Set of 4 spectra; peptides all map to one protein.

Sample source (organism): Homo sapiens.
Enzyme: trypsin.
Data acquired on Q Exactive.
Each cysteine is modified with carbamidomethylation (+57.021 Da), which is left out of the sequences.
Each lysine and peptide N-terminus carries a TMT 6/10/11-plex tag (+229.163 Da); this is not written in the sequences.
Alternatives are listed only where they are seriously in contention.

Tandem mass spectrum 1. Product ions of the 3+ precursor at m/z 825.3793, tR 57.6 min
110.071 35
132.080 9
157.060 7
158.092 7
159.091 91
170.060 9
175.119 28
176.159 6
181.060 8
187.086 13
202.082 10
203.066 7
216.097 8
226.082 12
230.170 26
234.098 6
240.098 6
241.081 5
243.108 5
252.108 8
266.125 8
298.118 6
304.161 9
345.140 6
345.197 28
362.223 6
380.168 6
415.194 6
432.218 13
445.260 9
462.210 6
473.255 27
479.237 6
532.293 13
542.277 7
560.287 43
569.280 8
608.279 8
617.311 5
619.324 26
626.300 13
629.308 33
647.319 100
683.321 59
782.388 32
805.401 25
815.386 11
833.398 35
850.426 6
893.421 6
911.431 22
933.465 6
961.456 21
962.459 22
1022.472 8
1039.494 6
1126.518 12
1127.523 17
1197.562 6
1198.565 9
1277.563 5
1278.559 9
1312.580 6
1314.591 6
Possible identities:
* DQSSWQNSDASQEVGGHQER (0.99)
Explained peaks:
m/z 175.119: y1
m/z 304.161: y2
m/z 432.218: y3
m/z 569.280: y4
m/z 626.300: y5
m/z 683.321: y6
m/z 782.388: y7
m/z 911.431: y8
m/z 1039.494: y9
m/z 1126.518: y10
m/z 1197.562: y11
m/z 1312.580: y12
m/z 345.197: b1
m/z 473.255: b2
m/z 560.287: b3
m/z 647.319: b4
m/z 833.398: b5
m/z 961.456: b6
m/z 1277.563: b9
m/z 158.092: y1-NH3
m/z 415.194: y3-NH3
m/z 893.421: y8-H2O
m/z 1022.472: y9-NH3
m/z 542.277: b3-H2O
m/z 629.308: b4-H2O
m/z 815.386: b5-H2O
m/z 445.260: a2
m/z 532.293: a3
m/z 619.324: a4
m/z 805.401: a5
m/z 933.465: a6
m/z 202.082: int(NS)
m/z 203.066: int(SD)
m/z 216.097: int(QS)
m/z 243.108: int(QN)
m/z 252.108: int(GGH)
m/z 266.125: int(HQ)
m/z 345.140: int(SQE)
m/z 380.168: int(GGHQ)
m/z 110.071: immonium H
m/z 159.091: immonium W
m/z 230.170: whole tag
m/z 962.459: b6 M+1

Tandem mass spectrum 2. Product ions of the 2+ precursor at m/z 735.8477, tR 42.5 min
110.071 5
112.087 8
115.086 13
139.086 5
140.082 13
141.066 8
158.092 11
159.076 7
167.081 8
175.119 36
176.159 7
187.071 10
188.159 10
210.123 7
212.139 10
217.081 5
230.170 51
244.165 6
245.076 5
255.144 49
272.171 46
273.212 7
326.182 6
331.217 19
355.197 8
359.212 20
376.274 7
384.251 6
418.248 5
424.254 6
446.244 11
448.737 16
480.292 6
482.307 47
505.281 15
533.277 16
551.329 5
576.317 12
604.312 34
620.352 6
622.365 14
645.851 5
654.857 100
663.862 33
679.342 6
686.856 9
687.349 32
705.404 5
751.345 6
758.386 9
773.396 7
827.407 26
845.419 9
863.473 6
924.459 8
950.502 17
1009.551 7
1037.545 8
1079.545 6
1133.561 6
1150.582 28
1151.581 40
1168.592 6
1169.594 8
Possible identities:
* ESSAM[Oxidation]AS[Phospho]PLPR (0.99)
Explained peaks:
m/z 175.119: y1
m/z 272.171: y2
m/z 482.307: y4
m/z 359.212: b1
m/z 446.244: b2
m/z 533.277: b3
m/z 604.312: b4
m/z 751.345: b5
m/z 158.092: y1-NH3
m/z 255.144: y2-NH3
m/z 551.329: y5-H3PO4
m/z 622.365: y6-H3PO4
m/z 687.349: b5-CH4SO
m/z 758.386: b6-CH4SO
m/z 331.217: a1
m/z 418.248: a2
m/z 505.281: a3
m/z 576.317: a4
m/z 686.856: parent-H3PO4 2+
m/z 112.087: immonium R-NH3
m/z 230.170: whole tag

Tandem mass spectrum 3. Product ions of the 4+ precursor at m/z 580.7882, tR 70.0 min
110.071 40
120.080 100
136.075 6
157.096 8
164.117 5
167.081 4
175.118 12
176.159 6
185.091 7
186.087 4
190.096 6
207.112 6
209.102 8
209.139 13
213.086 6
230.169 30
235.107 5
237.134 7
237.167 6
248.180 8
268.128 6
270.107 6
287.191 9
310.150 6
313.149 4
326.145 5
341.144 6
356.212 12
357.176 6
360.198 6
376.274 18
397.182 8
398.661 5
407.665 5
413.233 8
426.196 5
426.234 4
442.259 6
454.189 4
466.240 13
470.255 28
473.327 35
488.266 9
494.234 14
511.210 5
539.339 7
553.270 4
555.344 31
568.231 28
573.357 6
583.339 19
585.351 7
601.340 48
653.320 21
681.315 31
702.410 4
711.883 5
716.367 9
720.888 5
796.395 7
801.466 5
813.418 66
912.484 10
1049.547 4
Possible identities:
* GS[Phospho]GGLFSPSTAHVPDGALGQR (0.99)
Explained peaks:
m/z 175.118: y1
m/z 360.198: y3
m/z 601.340: y6
m/z 716.367: y7
m/z 813.418: y8
m/z 912.484: y9
m/z 1049.547: y10
m/z 287.191: b1
m/z 454.189: b2
m/z 511.210: b3
m/z 568.231: b4
m/z 681.315: b5
m/z 796.395: y8-NH3
m/z 356.212: b2-H3PO4
m/z 413.233: b3-H3PO4
m/z 470.255: b4-H3PO4
m/z 583.339: b5-H3PO4
m/z 426.196: a2
m/z 653.320: a5
m/z 157.096: int(SP-CO)
m/z 167.081: int(SP-H2O)
m/z 185.091: int(SP)
m/z 186.087: int(GQ)
m/z 207.112: int(FS-CO)
m/z 209.102: int(AH)
m/z 209.139: int(HV-CO)
m/z 213.086: int(PD)
m/z 235.107: int(FS)
m/z 237.134: int(HV)
m/z 270.107: int(PDG)
m/z 310.150: int(TAH)
m/z 341.144: int(PDGA)
m/z 357.176: int(PSTA)
m/z 397.182: int(STAH)
m/z 494.234: int(PSTAH)
m/z 110.071: immonium H
m/z 120.080: immonium F
m/z 230.169: whole tag

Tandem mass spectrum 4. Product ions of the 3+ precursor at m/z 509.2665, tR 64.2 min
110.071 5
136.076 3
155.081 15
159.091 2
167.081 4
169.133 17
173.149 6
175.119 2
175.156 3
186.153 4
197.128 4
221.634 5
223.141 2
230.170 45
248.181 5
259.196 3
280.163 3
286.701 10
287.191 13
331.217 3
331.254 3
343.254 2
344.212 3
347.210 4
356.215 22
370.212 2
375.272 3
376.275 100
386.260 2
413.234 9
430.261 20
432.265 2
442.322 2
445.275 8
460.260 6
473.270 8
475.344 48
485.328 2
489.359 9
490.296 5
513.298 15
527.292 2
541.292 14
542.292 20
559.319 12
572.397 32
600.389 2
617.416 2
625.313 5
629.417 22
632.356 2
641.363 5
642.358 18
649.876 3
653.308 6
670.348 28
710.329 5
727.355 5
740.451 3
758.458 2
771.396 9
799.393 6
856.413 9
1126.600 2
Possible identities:
* GWS[Phospho]QEGPVK (0.99)
Explained peaks:
m/z 376.275: y1
m/z 475.344: y2
m/z 572.397: y3
m/z 286.701: y3 2+
m/z 629.417: y4
m/z 758.458: y5
m/z 287.191: b1
m/z 473.270: b2
m/z 740.451: y5-H2O
m/z 542.292: b3-H3PO4
m/z 670.348: b4-H3PO4
m/z 799.393: b5-H3PO4
m/z 856.413: b6-H3PO4
m/z 259.196: a1
m/z 445.275: a2
m/z 155.081: int(GP)
m/z 169.133: int(PV-CO)
m/z 197.128: int(PV)
m/z 159.091: immonium W
m/z 230.170: whole tag

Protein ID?
182 kDa tankyrase-1-binding protein (TNKS1BP1, Q9C0C2).